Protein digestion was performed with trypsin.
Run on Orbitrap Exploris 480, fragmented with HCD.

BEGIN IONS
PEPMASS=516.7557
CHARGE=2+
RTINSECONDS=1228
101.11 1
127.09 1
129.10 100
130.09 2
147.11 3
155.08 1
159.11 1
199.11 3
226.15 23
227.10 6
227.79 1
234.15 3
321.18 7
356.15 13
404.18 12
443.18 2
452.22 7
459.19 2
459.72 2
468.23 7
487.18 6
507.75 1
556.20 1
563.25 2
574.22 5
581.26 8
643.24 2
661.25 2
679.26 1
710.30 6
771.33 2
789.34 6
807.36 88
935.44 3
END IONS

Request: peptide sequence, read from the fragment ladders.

Precursor m/z = 516.7557, charge = 2+, neutral mass = 1031.497 Da.

y ladder, read from the C-terminal end, beginning with water plus a proton (19.018):
y1 147.11: +128.09 = K
y2 234.15: +87.04 = S
y3 321.18: +87.03 = S
y4 452.22: +131.04 = M
y5 581.26: +129.04 = E
y6 710.30: +129.04 = E
y7 807.36: +97.06 = P
y8 935.44: +128.08 = K
Gap from the last y ion to MH+: 97.06 = P

The spectrum is assigned to PKPEEMSSK, calculated mass 1031.496 Da.

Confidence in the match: high, 99%
Marked peaks: 101.11 [K immonium], 129.10 [y_1-H2O], 130.09 [y_1-NH3], 147.11 [y_1], 199.11 [int PE-CO], 226.15 [b_2], 227.10 [int PE], 234.15 [y_2], 321.18 [y_3], 356.15 [int PEE], 404.18 [y_7++], 452.22 [y_4], 459.72 [y_8-NH3++], 468.23 [y_8++], 487.18 [int PEEM], 507.75 [prec-H2O++], 563.25 [y_5-H2O], 574.22 [int PEEMS], 581.26 [y_5], 661.25 [int PEEMSS], 710.30 [y_6], 789.34 [y_7-H2O], 807.36 [y_7], 935.44 [y_8]